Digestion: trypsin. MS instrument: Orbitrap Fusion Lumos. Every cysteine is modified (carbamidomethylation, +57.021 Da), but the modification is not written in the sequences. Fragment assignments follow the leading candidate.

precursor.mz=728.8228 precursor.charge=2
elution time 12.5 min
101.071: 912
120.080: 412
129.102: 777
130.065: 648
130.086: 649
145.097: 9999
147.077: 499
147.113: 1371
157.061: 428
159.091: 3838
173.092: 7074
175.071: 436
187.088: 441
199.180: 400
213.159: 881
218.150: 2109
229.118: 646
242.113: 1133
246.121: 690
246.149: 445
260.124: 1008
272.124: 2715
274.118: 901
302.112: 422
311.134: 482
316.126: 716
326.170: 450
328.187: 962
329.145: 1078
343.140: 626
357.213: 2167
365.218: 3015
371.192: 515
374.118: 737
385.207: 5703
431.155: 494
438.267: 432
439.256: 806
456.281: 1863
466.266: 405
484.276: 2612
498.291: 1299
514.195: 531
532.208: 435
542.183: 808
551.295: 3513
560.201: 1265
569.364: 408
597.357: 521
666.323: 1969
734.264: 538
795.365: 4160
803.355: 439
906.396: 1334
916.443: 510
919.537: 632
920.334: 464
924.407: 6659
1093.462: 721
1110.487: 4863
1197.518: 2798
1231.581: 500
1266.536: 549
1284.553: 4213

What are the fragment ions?
| m/z | ion |
|---|---|
| 147.11 | y1 |
| 218.15 | y2 |
| 365.22 | y3 |
| 551.30 | y4 |
| 666.32 | y5 |
| 795.37 | y6 |
| 924.41 | y7 |
| 1110.49 | y8 |
| 1197.52 | y9 |
| 1284.55 | y10 |
| 173.09 | b2 |
| 260.12 | b3 |
| 129.10 | y1-H2O |
| 130.09 | y1-NH3 |
| 906.40 | y7-H2O |
| 1093.46 | y8-NH3 |
| 1266.54 | y10-H2O |
| 242.11 | b3-H2O |
| 329.15 | b4-H2O |
| 145.10 | a2 |
| 147.08 | int(SS-CO) |
| 157.06 | int(SS-H2O) |
| 175.07 | int(SS) |
| 246.12 | int(SW-CO) |
| 274.12 | int(SW) |
| 302.11 | int(DW) |
| 316.13 | int(WE) |
| 374.12 | int(EED) |
| 431.16 | int(EDW) |
| 560.20 | int(WEED) |
| 120.08 | immonium F |
| 159.09 | immonium W |

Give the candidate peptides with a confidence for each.
TASSWEEDWFAK
Match probability: 99%

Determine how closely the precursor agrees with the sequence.
The error is +0.3 ppm, given a calculated m/z of 728.8226.

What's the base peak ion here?
The peak at m/z 145.097 comes from a2, that is, the first 2 residues (TA), charge 1+, minus CO.

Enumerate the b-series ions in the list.
b2 and b3.